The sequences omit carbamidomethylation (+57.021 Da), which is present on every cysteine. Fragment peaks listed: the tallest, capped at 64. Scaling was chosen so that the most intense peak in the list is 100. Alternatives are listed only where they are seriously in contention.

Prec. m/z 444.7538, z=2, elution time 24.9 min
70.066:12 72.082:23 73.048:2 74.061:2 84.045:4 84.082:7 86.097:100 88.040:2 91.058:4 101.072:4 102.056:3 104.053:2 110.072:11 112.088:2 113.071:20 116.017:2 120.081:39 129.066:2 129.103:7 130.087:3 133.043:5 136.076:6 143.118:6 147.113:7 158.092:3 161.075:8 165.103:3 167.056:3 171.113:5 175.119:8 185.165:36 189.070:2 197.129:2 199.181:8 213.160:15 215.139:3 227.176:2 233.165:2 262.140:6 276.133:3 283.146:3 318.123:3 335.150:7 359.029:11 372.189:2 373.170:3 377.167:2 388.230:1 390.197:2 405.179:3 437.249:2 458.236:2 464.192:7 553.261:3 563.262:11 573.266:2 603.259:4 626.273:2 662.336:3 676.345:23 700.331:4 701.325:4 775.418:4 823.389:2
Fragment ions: 72.082 = immonium V, 84.045 = immonium E-18, 86.097 = immonium L/I, 102.056 = immonium E, 112.088 = immonium R-17, 133.043 = immonium C(cam), 158.092 = y1-17, 175.119 = y1, 185.165 = a2, 213.160 = b2, 318.123 = y2-17, 335.150 = y2, 464.192 = y3, 563.262 = y4, 676.345 = y5, 775.418 = y6
Hits:
1. LVIVECR: firm
Molecular formula: C38H69N11O11S
Theoretical neutral mass: 887.4899 Da
Explained intensity: 52%
Bonds covered: 6 of 6
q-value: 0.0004
Residues whose order the peaks leave open: none

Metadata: Digestion enzyme: trypsin. The peptide ions were fragmented by HCD.